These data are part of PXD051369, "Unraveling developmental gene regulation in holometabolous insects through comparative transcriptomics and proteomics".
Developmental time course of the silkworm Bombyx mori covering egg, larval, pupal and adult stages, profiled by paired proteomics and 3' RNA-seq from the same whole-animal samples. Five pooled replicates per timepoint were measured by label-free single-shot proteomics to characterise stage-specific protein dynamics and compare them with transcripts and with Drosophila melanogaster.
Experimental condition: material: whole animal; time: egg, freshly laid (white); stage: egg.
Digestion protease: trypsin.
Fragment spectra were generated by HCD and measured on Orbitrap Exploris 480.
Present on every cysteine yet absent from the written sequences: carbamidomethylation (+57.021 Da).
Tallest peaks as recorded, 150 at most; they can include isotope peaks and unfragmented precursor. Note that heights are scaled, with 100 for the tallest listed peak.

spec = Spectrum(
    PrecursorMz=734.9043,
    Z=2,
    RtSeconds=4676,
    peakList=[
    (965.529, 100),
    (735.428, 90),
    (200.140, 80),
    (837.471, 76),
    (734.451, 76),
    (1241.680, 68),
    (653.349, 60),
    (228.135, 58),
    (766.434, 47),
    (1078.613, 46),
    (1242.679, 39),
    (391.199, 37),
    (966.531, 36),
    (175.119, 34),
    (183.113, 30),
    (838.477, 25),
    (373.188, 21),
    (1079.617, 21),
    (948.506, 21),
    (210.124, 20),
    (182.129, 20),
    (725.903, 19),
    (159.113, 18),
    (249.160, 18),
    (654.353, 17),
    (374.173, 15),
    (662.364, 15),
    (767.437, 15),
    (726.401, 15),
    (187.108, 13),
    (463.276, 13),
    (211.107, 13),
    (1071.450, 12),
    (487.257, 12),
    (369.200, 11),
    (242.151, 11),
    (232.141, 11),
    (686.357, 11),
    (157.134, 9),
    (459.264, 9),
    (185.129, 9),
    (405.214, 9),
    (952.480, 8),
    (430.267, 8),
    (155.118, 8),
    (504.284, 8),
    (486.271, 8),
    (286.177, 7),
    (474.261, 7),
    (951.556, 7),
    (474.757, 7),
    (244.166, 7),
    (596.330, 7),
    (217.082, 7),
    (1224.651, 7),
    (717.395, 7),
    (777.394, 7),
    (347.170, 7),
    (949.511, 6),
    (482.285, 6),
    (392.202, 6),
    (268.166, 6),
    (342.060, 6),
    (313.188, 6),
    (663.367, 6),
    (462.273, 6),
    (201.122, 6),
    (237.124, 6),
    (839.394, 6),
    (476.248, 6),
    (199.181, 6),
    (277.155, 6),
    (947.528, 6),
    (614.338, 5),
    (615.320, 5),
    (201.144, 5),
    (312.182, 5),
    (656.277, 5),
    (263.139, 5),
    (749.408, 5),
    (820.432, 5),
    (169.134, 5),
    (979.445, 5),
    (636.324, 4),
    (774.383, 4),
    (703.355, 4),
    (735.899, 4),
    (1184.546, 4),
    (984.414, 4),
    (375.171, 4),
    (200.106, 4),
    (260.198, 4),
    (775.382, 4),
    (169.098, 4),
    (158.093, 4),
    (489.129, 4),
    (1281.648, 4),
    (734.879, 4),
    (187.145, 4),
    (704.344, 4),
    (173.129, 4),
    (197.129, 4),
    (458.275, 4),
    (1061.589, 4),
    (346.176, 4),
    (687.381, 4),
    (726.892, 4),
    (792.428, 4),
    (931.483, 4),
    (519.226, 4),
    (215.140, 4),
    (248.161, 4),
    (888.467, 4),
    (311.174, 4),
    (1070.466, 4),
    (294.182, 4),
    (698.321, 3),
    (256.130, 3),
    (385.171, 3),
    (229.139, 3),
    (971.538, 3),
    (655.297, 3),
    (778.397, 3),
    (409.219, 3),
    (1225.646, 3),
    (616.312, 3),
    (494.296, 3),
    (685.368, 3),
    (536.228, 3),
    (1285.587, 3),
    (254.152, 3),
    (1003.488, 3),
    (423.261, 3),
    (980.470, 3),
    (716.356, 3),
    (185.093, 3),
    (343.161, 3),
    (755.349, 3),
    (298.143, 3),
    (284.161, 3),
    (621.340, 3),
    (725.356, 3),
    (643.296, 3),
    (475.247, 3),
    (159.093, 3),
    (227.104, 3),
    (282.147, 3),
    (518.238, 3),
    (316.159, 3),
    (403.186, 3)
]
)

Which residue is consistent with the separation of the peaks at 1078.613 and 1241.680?
The gap amounts to 163.067; the matching residue is tyrosine (Y) at residue mass 163.063.

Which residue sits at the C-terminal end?
Arginine (R).

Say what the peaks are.
175.119 y1 | 312.182 y2 | 369.200 y3 | 482.285 y4 | 596.330 y5 | 653.349 y6 | 766.434 y7 | 837.471 y8 | 965.529 y9 | 1078.613 y10 | 1241.680 y11 | 621.340 y11^2 | 228.135 b2 | 391.199 b3 | 504.284 b4 | 158.093 y1-NH3 | 636.324 y6-NH3 | 749.408 y7-NH3 | 948.506 y9-NH3 | 474.757 y9-NH3^2 | 1061.589 y10-NH3 | 1224.651 y11-NH3 | 662.364 y12-NH3^2 | 210.124 b2-H2O | 211.107 b2-NH3 | 373.188 b3-H2O | 374.173 b3-NH3 | 486.271 b4-H2O | 487.257 b4-NH3 | 615.320 b5-NH3 | 685.368 b6-H2O | 686.357 b6-NH3 | 200.140 a2 | 725.903 precursor-H2O^2 | 157.134 int(AI-CO) | 185.129 int(AI) | 242.151 int(IQ) | 249.160 int(YI-CO) | 263.139 int(VY) | 277.155 int(YI) | 313.188 int(IQA) | 405.214 int(YIQ) | 201.144 a2 13C | 229.139 b2 13C | 392.202 b3 13C | 654.353 y6 13C | 726.401 precursor-H2O^2 13C | 767.437 y7 13C | 838.477 y8 13C | 949.511 y9-NH3 13C | 966.531 y9 13C | 1079.617 y10 13C | 1225.646 y11-NH3 13C | 1242.679 y11 13C

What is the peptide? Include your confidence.
QVYIQAIGNLGHR
Confidence: confident, 99%

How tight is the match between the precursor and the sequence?
Error -0.4 ppm vs. calculated m/z 734.9046.